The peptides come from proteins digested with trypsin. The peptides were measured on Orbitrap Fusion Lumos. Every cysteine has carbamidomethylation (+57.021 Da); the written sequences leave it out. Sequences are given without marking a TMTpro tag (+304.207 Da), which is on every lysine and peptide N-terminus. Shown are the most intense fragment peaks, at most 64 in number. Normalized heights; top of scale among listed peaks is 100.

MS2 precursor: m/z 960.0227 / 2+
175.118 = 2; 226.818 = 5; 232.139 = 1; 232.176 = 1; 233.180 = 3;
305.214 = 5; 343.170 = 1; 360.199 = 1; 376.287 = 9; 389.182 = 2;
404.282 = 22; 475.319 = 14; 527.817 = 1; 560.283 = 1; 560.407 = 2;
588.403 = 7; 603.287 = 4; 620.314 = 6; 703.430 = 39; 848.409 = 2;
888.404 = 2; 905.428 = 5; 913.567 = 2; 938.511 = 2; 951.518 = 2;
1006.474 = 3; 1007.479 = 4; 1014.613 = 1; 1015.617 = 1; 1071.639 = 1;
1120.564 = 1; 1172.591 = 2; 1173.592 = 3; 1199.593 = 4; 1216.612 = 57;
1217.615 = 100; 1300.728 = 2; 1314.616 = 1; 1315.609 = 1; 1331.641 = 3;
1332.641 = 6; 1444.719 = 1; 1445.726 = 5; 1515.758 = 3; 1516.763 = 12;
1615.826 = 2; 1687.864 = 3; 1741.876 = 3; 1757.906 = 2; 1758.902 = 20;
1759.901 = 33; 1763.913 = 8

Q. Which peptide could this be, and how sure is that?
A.
  VALDPLTGPMPYQGR - 0.99

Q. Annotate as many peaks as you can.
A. 175.118: y1; 232.139: y2; 305.214: intact tag; 343.170: y3-NH3; 360.199: y3; 376.287: a1; 389.182: int PYQ; 404.282: b1; 475.319: b2; 560.283: y10 2+; 560.407: a3; 588.403: b3; 603.287: y5-NH3; 620.314: y5; 703.430: b4; 848.409: y7; 888.404: y8-NH3; 905.428: y8; 913.567: b6; 1006.474: y9; 1007.479: y9 isotope; 1014.613: b7; 1015.617: b7 isotope; 1071.639: b8; 1199.593: y11-NH3; 1216.612: y11; 1314.616: y12-NH3; 1315.609: y12-NH3 isotope; 1331.641: y12; 1444.719: y13; 1515.758: y14

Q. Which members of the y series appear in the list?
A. y1, y2, y3, y5, y7, y8, y9, y10, y11, y12, y13 and y14.

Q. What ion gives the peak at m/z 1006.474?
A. Assignment for m/z 1006.474: y9, i.e. the last 9 residues (TGPMPYQGR), charge 1+.